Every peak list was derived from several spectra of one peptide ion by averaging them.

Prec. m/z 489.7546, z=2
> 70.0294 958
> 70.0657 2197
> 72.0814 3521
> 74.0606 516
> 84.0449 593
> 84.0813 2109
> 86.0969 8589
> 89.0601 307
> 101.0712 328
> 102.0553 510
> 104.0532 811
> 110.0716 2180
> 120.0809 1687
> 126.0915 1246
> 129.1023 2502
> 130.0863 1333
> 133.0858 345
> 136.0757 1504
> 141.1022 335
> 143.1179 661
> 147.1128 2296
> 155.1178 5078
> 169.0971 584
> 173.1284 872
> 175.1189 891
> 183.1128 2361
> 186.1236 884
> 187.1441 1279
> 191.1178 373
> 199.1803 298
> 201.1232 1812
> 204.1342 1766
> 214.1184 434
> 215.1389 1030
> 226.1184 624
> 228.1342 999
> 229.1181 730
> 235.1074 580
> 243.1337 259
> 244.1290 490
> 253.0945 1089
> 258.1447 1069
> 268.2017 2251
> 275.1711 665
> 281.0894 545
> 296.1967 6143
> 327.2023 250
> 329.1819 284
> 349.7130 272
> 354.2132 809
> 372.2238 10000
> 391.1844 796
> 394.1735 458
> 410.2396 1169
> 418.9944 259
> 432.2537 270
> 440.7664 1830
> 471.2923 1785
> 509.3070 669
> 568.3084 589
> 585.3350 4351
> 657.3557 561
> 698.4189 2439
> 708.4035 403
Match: S[Phospho]LLNVPAGK (0.99)
PTMs: phosphorylation on S1
Bonds covered: 7 of 8
From protein: Inorganic pyrophosphatase (ppa, P0A7A9)
Protein positions: 2-10
Organism: Escherichia coli
Order not fixed by the main ion series: S1-L2
Fragment annotation:
  70.07 immonium P
  72.08 immonium V
  84.08 immonium K-17
  86.10 immonium L/I
  129.10 y1-18
  130.09 y1-17
  141.10 int. PA-28
  147.11 y1
  169.10 int. PA
  183.11 b2-98
  186.12 y2-18
  204.13 y2
  214.12 int. NV
  226.12 int. PAG
  228.13 int. LN
  253.09 a2
  258.14 y3-17
  275.17 y3
  281.09 b2
  296.20 b3-98
  327.20 int. LNV
  349.71 y7^2
  354.21 y4-18
  372.22 y4
  394.17 b3
  410.24 b4-98
  440.77 precursor-98^2
  471.29 y5
  509.31 b5-98
  568.31 y6-17
  585.34 y6
  698.42 y7

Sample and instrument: The sample was obtained from Escherichia coli. Acquired with HCD fragmentation.